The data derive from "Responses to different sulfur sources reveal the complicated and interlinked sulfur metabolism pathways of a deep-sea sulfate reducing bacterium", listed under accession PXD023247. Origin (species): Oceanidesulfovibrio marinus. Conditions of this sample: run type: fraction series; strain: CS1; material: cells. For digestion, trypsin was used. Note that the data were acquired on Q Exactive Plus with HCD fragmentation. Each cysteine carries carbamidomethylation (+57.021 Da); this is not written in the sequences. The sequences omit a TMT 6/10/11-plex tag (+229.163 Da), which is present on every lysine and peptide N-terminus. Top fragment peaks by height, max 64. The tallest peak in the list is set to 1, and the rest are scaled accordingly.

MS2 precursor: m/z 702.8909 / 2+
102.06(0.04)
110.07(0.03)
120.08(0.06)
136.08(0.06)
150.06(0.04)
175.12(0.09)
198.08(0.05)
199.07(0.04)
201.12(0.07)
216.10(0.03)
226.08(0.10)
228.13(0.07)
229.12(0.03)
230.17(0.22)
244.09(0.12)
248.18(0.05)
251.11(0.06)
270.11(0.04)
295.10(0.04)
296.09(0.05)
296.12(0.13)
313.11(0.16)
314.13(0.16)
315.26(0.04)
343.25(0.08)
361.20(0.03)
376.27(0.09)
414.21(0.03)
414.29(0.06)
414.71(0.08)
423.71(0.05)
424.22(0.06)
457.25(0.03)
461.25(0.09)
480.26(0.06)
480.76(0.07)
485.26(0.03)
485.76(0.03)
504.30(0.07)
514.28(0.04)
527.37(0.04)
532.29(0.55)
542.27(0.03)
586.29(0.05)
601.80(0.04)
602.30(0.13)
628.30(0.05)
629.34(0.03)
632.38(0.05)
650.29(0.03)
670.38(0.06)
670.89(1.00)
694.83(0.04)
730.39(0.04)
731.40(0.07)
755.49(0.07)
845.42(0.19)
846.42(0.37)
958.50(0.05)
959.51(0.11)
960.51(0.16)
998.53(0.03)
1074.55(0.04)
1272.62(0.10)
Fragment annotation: y1 +R at 175.12 | y6 at 650.29 | b1 +L at 343.25 | b2 +A at 414.29 | b3 +I at 527.37 | b5 +LD at 755.49 | y5-CH4SO at 457.25 | y6-CH4SO at 586.29 | y10-CH4SO at 998.53 | a1 at 315.26 | precursor-CH4SO^2+ at 670.89 | imm. E at 102.06 | intact tag at 230.17
Likeliest peptide: LAILDEAGM[Oxidation]AR
Estimated confidence: 0.45